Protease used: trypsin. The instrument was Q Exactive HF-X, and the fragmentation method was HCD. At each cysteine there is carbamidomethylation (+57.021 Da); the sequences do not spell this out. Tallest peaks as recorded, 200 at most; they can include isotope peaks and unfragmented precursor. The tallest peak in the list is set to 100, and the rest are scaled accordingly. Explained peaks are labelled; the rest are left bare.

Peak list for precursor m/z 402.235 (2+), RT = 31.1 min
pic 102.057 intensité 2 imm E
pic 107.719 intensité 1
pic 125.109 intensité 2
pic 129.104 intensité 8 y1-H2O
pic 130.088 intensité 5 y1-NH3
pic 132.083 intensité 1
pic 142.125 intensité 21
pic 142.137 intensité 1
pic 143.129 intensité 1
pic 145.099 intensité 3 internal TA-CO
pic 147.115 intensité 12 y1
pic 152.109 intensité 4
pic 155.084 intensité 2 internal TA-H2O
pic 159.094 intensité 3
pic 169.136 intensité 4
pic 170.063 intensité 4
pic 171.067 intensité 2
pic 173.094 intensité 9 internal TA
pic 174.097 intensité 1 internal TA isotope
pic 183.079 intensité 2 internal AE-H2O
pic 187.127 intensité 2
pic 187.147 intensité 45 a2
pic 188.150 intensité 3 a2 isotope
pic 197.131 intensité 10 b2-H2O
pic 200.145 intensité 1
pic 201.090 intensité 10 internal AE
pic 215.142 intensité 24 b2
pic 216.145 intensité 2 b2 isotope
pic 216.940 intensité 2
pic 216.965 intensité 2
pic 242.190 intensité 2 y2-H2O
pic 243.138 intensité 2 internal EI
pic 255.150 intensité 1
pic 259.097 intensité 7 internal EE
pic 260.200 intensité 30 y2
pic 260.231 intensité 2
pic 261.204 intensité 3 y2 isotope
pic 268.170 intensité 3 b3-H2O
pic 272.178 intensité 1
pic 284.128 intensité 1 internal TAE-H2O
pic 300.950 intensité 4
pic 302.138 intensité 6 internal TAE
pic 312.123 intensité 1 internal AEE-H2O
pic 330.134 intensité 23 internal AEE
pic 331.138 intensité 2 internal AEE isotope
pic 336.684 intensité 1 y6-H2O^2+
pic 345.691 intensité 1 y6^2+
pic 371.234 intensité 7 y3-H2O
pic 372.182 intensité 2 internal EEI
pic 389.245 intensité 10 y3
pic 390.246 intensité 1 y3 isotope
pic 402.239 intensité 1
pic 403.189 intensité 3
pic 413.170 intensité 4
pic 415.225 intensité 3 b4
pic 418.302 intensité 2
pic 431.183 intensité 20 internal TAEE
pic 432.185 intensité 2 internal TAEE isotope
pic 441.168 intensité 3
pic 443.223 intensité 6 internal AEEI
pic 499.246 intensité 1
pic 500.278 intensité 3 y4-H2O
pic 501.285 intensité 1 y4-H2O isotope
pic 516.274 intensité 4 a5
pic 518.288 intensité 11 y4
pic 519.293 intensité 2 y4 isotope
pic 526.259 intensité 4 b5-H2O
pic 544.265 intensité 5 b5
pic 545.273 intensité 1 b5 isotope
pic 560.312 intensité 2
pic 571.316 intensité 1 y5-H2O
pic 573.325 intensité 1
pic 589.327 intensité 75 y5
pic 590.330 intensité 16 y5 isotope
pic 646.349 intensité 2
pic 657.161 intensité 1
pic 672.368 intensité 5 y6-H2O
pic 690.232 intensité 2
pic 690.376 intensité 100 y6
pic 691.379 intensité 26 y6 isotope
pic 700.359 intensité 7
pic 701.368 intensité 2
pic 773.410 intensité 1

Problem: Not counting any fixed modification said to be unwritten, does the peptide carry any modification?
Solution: No, nothing to report.

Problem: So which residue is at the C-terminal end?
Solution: Lysine, K.

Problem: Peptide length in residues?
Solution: It has 7 residues.

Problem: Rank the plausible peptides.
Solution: ITAEEIK
Match probability: 99%

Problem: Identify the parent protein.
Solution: GMP synthase [glutamine-hydrolyzing] (guaA, A0A5F0MV55, Carnobacterium divergens), residues 38 to 44 (not unique: other genes encoding it, 2).